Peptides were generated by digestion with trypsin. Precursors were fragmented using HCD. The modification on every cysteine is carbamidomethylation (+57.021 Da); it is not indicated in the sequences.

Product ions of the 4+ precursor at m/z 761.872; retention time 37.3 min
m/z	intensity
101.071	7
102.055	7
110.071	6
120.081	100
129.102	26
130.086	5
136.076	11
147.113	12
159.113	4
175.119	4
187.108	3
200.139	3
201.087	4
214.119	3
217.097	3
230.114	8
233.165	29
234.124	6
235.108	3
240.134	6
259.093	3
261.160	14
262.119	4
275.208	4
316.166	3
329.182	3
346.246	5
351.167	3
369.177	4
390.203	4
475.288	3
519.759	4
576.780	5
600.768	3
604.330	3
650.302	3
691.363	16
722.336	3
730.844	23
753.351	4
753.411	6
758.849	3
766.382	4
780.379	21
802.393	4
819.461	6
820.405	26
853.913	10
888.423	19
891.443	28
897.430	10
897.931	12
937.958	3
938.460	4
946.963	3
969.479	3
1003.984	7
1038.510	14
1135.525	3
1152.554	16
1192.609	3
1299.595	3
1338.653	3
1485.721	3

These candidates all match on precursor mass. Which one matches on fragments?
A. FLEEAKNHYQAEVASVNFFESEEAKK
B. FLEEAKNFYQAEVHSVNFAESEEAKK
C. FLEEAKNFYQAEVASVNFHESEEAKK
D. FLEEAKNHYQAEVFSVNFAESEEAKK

The answer is D, FLEEAKNHYQAEVFSVNFAESEEAKK. Matched b and y ions: 14 for A, 19 for B, 9 for C and 23 for D.

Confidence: 99%
Assignments: [(101.07, "Q immonium"), (102.06, "E immonium"), (110.07, "H immonium"), (120.08, "F immonium"), (129.10, "y1-H2O"), (130.09, "y1-NH3"), (136.08, "Y immonium"), (147.11, "y1"), (159.11, "int SV-CO"), (187.11, "int SV"), (200.14, "int AK"), (201.09, "int EA"), (214.12, "int VN"), (217.10, "int FS-H2O"), (233.17, "a2"), (234.12, "int NF-CO"), (235.11, "int FS"), (259.09, "int EE"), (261.16, "b2"), (262.12, "int NF"), (275.21, "y2"), (329.18, "int EAK"), (346.25, "y3"), (390.20, "b3"), (475.29, "y4"), (519.76, "y9++"), (576.78, "y10++"), (604.33, "y5"), (691.36, "y6"), (722.34, "b12-NH3++"), (730.84, "b12++"), (780.38, "b13++"), (802.39, "y7-H2O"), (820.41, "y7"), (853.91, "b14++"), (888.42, "b15-H2O++"), (891.44, "y8"), (897.43, "b15++"), (897.93, "b15++ M+1"), (937.96, "b16-H2O++"), (938.46, "b16-H2O++ M+1"), (946.96, "b16++"), (969.48, "b8"), (1003.98, "b17++"), (1038.51, "y9"), (1135.53, "y10-NH3"), (1152.55, "y10"), (1338.65, "y12"), (1485.72, "y13")]